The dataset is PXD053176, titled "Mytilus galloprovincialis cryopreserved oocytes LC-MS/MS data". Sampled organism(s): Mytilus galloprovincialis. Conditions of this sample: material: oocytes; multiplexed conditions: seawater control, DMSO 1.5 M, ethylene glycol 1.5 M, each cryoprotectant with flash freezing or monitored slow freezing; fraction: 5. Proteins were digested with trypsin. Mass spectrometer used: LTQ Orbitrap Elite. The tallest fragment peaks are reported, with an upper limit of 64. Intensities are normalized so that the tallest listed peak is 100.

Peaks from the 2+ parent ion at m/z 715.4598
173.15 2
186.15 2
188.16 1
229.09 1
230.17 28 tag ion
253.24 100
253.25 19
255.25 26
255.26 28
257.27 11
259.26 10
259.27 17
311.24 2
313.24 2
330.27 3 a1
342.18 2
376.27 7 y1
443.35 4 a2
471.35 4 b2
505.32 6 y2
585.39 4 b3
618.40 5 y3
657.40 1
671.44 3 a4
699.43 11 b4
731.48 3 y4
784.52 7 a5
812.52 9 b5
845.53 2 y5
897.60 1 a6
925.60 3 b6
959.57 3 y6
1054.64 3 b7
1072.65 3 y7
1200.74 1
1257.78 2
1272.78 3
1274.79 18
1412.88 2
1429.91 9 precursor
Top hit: K(tmt)LNNLIEK(tmt)
Match confidence: very likely
Lower-ranked matches: (tmt)-KLNNLIEK(tmt), long shot
Localization is not certain.
Modifications: a TMT 6/10/11-plex tag on K1 and a TMT 6/10/11-plex tag on K8 | Formula: C59[13C]8H118N14[15N]2O17 | Theoretical neutral mass: 1428.9070 Da | Intensity explained: 32% | Cleavages seen: 7 of 7 | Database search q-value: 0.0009 | Neutral mass: 1428.905 Da | Residues whose order the peaks leave open: none